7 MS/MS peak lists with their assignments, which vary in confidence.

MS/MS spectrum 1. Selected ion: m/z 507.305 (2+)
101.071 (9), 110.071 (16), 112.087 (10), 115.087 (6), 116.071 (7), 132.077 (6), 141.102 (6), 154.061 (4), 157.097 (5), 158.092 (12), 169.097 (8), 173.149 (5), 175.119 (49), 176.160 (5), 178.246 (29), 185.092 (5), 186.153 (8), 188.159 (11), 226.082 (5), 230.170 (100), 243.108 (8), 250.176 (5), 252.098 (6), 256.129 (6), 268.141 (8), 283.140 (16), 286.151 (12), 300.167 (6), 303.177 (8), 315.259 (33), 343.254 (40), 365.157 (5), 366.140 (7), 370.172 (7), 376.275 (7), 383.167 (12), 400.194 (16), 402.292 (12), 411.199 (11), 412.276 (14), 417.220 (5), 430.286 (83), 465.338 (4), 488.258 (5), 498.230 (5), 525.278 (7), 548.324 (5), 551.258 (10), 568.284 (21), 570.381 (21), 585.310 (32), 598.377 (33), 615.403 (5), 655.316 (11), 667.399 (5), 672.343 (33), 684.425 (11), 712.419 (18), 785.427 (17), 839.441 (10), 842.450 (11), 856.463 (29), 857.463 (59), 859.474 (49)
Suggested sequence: no confident match

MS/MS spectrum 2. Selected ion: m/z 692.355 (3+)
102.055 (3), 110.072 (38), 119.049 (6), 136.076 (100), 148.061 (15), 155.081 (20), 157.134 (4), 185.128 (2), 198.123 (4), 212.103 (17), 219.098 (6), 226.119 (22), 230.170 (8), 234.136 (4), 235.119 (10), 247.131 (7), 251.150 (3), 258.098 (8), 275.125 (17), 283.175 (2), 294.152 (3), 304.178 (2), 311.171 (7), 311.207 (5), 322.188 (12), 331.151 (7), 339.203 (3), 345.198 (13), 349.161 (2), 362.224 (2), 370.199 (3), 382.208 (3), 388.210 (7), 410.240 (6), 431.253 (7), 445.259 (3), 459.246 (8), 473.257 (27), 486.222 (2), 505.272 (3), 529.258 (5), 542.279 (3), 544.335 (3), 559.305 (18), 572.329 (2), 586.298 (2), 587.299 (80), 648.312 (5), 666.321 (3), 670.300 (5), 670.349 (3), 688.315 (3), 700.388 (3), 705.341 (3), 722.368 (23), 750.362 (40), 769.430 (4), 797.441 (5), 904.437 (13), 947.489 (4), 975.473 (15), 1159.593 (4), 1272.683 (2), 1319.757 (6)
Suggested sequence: no peptide assigned

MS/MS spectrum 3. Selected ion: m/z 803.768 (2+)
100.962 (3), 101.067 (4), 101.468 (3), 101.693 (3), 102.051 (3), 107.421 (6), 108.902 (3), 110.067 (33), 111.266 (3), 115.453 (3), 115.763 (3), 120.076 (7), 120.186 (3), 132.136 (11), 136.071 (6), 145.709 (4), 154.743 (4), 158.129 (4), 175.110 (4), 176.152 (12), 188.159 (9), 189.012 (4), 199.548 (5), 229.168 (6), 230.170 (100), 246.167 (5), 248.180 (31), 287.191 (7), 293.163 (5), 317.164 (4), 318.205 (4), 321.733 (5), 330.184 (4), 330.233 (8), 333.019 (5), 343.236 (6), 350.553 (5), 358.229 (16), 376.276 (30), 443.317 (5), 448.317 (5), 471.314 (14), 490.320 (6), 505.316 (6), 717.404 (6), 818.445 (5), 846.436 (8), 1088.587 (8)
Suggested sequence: not identified

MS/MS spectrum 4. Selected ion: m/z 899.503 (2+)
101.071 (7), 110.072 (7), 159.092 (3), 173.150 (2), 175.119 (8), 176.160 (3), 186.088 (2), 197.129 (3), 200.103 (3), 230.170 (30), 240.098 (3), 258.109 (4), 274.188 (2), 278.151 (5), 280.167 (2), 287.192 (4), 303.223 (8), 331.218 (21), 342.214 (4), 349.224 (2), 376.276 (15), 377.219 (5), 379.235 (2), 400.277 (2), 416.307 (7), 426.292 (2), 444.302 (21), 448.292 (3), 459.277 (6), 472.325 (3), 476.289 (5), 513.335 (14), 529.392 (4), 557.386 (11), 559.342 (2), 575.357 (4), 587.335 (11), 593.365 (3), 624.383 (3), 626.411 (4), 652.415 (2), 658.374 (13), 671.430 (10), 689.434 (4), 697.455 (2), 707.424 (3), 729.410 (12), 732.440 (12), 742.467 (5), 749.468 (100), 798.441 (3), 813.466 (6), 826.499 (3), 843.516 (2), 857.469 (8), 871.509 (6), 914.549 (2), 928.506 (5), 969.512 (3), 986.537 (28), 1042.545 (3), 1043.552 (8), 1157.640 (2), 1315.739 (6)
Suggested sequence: unassigned

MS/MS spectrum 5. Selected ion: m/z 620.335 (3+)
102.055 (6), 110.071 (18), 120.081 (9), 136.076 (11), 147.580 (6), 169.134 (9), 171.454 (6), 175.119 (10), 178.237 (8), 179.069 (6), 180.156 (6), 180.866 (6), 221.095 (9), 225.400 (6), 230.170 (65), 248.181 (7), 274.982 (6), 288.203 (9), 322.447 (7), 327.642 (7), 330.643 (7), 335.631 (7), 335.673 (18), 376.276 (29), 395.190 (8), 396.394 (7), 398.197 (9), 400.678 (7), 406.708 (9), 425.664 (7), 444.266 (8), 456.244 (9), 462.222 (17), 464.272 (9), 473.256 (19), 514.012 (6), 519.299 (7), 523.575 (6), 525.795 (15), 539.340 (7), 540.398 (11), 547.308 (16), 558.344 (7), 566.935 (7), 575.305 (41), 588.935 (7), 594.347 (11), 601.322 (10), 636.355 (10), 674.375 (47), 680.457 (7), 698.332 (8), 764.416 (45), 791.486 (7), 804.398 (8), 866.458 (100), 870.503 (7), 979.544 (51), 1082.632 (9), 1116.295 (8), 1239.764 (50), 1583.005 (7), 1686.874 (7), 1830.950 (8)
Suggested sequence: none found

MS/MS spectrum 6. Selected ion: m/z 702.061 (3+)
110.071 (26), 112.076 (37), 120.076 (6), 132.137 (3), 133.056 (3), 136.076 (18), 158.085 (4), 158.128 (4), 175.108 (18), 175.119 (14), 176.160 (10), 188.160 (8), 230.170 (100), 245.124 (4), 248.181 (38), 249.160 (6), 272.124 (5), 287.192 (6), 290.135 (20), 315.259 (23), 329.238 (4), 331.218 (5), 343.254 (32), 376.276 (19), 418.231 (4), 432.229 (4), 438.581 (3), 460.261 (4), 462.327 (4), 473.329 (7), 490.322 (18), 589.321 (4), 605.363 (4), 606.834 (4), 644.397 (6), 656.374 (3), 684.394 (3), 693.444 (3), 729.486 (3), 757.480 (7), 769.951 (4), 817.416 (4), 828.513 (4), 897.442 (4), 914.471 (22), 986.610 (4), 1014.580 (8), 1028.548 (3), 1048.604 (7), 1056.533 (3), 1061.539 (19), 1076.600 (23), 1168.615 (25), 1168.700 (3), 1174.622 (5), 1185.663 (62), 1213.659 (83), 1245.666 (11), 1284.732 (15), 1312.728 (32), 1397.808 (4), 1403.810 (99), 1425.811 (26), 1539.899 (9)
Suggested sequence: not identified

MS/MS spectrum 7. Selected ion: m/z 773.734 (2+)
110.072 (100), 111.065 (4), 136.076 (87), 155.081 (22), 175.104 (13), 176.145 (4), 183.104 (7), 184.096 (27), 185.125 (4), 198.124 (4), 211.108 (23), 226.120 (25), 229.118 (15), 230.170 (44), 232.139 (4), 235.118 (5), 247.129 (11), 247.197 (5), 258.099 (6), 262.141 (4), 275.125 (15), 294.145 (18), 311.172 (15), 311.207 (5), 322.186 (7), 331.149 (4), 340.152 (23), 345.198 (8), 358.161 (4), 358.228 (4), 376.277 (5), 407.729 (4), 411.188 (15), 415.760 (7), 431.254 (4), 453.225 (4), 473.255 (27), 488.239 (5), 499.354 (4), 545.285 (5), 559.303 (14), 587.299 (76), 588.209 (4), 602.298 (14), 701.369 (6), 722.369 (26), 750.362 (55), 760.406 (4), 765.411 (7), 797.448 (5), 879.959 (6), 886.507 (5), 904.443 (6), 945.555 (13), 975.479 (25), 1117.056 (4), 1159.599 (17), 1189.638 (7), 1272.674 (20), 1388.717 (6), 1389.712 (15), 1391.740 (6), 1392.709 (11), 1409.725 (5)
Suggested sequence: no reliable match

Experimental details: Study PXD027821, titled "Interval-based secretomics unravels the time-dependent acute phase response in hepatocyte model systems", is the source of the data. The material is from Homo sapiens. Secretomes dried, processed by SP3, digested with trypsin/LysC, TMT-labelled, pooled, high-pH reversed-phase fractionated into 8 fractions; nanoLC C18 50 cm, DDA on Q Exactive Plus or Orbitrap Fusion Lumos. The enzyme used for digestion was trypsin.